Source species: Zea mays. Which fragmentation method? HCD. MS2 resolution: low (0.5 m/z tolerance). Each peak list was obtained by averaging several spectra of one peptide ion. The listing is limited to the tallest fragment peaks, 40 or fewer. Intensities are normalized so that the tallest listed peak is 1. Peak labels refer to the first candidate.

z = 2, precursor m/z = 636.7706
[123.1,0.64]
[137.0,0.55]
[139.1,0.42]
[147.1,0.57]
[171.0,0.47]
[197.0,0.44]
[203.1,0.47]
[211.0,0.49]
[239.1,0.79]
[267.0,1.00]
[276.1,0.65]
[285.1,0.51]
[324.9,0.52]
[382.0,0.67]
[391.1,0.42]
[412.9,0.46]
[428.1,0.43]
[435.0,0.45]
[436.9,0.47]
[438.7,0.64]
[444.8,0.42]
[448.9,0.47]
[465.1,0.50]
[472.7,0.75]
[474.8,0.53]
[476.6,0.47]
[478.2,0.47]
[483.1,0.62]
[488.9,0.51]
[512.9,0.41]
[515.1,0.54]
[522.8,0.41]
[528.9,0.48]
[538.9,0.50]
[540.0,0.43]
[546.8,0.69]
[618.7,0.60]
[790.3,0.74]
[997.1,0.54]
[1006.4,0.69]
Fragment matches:
ion	m/z
y_1 +K	147.1
y_2 +E	276.1
y_3 +D	391.1
y_4 +S	478.2
y_7 +PTN	790.3
y_9 +DT	1006.4
b_2 +HE	267.0
b_3 +D	382.0
b_4 +T	483.1
b_4-H2O	465.1
a_2	239.1
Likeliest peptide: HEDTPTNSDEK [99%]
Molecular formula: C50H77N15O24
Calculated monoisotopic mass: 1271.5266 Da
Intensity explained: 33%
Bond coverage: 7 of 10
Residues the ladder does not order: H1-E2, P5-N7